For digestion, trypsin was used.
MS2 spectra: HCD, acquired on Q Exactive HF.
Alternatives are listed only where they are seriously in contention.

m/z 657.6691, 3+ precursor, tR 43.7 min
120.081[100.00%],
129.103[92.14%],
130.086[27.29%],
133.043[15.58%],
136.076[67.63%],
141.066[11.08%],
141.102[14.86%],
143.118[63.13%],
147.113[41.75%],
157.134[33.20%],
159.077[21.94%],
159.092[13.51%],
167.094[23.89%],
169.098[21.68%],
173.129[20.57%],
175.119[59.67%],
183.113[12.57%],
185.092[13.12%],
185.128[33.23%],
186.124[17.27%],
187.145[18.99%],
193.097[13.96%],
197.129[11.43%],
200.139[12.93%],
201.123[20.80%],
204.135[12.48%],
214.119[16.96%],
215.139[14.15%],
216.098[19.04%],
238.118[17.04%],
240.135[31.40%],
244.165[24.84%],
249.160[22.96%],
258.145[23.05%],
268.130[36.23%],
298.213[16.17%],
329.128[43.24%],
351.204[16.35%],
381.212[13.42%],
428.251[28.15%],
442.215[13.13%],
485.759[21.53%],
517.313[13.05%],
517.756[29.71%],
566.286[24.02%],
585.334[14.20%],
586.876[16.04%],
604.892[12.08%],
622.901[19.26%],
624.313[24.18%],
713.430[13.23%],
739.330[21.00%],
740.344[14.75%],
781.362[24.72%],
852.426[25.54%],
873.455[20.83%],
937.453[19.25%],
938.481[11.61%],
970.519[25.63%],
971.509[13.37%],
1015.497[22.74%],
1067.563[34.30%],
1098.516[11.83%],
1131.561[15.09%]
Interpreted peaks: y1 (175.119), y8 (937.453), y9^2 (517.756), y10 (1131.561), y10^2 (566.286), y8-64 (873.455), y9-64^2 (485.759), y10-64 (1067.563), b2-18 (268.130), b3-18 (381.212), a1 (159.077), a2 (258.145), Imm-C(cam) (133.043), Imm-Y (136.076)
Matches: {"E[+57.0215]VIPAC[+57.0215]LPPPNYM[+15.9949]VAAR": "35%"}
Precursor neutral mass: 1969.985 Da